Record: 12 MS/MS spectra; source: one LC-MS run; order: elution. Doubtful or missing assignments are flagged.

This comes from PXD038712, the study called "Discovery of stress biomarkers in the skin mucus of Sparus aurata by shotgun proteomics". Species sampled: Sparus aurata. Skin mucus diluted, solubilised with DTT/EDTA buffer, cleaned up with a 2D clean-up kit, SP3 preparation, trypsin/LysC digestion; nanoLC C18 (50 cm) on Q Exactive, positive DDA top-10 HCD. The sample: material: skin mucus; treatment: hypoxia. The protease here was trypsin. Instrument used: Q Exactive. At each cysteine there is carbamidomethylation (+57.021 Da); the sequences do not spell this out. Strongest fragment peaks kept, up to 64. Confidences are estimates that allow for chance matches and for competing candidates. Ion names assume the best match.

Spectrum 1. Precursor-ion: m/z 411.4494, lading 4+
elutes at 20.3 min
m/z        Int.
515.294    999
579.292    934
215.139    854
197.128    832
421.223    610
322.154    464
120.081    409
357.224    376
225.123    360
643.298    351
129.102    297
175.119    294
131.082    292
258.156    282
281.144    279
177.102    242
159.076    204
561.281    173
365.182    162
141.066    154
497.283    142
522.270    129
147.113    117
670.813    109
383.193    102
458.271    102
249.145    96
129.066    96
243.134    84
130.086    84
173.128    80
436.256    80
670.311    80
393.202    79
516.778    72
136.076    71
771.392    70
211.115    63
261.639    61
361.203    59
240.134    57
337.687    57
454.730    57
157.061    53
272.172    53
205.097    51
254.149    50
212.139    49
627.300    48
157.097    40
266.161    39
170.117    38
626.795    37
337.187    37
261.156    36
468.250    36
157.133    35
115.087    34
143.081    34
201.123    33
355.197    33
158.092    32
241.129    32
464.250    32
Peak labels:
| m/z | ion |
|---|---|
| 175.119 | y1 +R |
| 272.172 | y2 +P |
| 643.298 | y5 +PCN |
| 322.154 | y5++ |
| 771.392 | y6 +K |
| 454.730 | y7++ +H |
| 626.795 | y10++ +TQD |
| 670.311 | y11++ +S |
| 157.097 | b2 +VG |
| 158.092 | y1-NH3 |
| 129.102 | a2 |
| 120.081 | imm. F |
| 627.300 | y10++ 13C |
| 670.813 | y11++ 13C |
First choice: VGFSTQDHKPCNPR, 99%
Elemental formula: C69H107N23O22S
Calculated monoisotopic mass: 1641.7682 Da

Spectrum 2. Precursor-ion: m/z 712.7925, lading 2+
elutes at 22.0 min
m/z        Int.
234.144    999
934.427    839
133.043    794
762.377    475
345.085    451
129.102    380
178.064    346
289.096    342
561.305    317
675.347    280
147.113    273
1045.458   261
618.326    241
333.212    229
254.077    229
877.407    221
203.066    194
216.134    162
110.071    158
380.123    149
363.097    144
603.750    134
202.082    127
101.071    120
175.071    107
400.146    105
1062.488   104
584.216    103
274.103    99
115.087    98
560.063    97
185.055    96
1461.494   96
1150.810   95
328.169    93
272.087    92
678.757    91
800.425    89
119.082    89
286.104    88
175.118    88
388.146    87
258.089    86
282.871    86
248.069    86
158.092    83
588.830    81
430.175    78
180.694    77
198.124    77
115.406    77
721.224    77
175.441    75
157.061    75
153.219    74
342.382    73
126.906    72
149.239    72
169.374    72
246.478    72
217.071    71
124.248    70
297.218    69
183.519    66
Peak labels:
| m/z | ion |
|---|---|
| 147.113 | y1 +K |
| 234.144 | y2 +S |
| 333.212 | y3 +V |
| 561.305 | y5 +PM |
| 618.326 | y6 +G |
| 675.347 | y7 +G |
| 762.377 | y8 +S |
| 877.407 | y9 +D |
| 934.427 | y10 +G |
| 1062.488 | y11 +Q |
| 203.066 | b2 +DS |
| 363.097 | b3 +C |
| 129.102 | y1-H2O |
| 216.134 | y2-H2O |
| 1045.458 | y11-NH3 |
| 185.055 | b2-H2O |
| 345.085 | b3-H2O |
| 175.071 | a2 |
| 202.082 | internal SGG |
| 248.069 | internal SC |
| 289.096 | internal CQ |
| 328.169 | internal PMV |
| 388.146 | internal QGDS |
| 101.071 | imm. Q |
| 133.043 | imm. C(cam) |
First choice: DSCQGDSGGPMVSK, 99%
Elemental formula: C54H89N17O24S2
Calculated monoisotopic mass: 1423.5708 Da

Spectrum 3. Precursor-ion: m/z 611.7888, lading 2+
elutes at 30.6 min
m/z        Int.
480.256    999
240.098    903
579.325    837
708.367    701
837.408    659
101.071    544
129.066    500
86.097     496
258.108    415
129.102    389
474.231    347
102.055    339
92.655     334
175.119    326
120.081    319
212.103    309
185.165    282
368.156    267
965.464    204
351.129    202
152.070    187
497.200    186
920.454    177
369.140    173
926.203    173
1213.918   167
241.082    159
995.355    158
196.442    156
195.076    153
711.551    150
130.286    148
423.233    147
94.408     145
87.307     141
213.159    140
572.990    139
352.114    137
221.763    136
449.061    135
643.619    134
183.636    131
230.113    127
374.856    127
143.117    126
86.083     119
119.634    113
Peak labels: no assignments
First choice: not identified

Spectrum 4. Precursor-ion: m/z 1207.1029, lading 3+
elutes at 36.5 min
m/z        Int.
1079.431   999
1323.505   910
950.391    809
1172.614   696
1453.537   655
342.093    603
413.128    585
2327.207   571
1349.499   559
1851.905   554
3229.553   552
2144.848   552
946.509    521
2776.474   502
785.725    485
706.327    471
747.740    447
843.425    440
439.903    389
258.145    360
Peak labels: no assignments
First choice: no reliable match

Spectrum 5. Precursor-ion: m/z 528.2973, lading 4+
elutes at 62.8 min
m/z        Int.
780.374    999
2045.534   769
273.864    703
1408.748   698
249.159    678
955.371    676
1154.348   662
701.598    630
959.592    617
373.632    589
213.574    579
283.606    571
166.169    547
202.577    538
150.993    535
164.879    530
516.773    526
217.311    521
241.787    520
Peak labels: no assignments
First choice: not identified

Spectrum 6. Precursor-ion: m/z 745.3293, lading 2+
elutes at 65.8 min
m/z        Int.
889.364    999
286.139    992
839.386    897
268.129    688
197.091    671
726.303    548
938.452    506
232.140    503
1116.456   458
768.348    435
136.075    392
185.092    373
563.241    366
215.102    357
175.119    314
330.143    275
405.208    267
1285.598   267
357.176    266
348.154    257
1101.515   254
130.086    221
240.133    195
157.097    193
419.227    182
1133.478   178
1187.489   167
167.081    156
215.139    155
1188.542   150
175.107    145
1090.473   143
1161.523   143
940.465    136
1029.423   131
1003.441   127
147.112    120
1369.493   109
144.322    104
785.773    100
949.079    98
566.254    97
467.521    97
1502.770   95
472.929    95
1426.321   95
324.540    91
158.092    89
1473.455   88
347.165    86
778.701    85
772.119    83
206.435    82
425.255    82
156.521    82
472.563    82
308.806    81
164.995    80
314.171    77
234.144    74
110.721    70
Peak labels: no assignments
First choice: unknown

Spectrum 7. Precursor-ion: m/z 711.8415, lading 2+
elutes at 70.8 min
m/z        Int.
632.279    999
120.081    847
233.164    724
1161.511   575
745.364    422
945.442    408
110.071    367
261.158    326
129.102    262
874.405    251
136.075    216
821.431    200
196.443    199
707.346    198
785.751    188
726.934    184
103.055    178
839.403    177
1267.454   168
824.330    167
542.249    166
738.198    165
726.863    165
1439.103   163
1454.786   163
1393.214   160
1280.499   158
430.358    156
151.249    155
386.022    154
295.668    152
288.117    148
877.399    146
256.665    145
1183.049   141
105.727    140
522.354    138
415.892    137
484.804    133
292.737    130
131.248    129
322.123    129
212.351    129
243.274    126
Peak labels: no assignments
First choice: unknown

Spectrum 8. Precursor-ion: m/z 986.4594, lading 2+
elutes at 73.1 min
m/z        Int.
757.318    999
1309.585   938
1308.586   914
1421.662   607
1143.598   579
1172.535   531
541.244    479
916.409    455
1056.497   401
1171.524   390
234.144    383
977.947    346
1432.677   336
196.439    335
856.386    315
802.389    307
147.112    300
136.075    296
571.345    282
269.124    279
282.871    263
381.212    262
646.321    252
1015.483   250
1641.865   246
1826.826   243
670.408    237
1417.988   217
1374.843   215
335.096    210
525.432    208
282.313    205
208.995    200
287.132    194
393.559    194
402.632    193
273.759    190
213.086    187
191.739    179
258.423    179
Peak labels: no assignments
First choice: unidentified

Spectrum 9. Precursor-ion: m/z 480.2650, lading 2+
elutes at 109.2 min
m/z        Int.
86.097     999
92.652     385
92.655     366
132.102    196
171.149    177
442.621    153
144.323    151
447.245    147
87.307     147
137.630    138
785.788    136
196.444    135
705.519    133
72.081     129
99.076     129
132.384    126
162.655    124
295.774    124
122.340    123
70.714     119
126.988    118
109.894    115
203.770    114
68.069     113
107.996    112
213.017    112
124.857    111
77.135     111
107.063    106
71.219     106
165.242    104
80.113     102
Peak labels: no assignments
First choice: no reliable match

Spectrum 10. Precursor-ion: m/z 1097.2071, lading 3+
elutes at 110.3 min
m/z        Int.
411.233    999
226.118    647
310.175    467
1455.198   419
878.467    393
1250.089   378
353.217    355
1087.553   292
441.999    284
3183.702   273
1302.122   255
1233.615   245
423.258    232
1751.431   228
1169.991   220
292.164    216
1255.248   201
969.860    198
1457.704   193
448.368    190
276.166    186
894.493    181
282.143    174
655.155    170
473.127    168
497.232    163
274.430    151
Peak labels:
| m/z | ion |
|---|---|
| 310.175 | y2 +YK |
| 423.258 | y3 +I |
| 1233.615 | y10 |
| 1457.704 | y12 +SH |
| 1250.089 | y21++ |
| 1455.198 | y25++ |
| 282.143 | b3 +(pyro)-QVA |
| 292.164 | y2-H2O |
| 411.233 | internal PQGK |
First choice: (pyro)-QVAVPQGKPIEQPQFSDSHFGNSEYLIYK, 90%
Elemental formula: C151H221N37O46
Calculated monoisotopic mass: 3288.6091 Da

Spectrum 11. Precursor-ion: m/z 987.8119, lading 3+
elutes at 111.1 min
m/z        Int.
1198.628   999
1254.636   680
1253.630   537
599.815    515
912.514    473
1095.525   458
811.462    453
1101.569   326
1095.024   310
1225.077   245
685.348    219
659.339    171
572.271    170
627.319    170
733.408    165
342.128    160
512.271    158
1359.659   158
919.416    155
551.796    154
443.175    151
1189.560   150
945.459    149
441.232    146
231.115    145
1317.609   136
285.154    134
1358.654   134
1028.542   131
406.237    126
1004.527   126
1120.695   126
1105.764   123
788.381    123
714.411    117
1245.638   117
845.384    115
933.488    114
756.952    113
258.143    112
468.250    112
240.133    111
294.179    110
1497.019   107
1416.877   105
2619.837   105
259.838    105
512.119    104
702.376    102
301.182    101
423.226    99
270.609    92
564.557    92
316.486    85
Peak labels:
| m/z | ion |
|---|---|
| 733.408 | y7 |
| 933.488 | y9 +AE |
| 1004.527 | y10 +A |
| 1101.569 | y11 +P |
| 1198.628 | y12 +P |
| 599.815 | y12++ |
| 1358.654 | y13 +C |
| 1095.525 | y21++ |
| 572.271 | b5 |
| 919.416 | b8 +EAF |
| 1317.609 | b12 |
| 258.143 | y2-H2O |
| 240.133 | internal PAA |
| 441.232 | internal EPTI |
| 512.271 | internal PTIEA |
| 659.339 | internal PTIEAF |
| 1359.659 | y13 13C |
First choice: MEPTIEAFPTTVSAQCPPAAEGTSLVEK, 90%
Elemental formula: C128H205N31O45S2
Calculated monoisotopic mass: 2960.4147 Da

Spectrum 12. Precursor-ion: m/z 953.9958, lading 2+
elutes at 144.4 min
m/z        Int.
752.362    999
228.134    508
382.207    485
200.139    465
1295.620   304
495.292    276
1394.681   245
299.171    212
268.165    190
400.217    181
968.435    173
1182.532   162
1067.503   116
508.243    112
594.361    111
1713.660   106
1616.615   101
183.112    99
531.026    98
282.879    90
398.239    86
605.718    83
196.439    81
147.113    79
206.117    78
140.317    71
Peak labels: no assignments
First choice: no confident match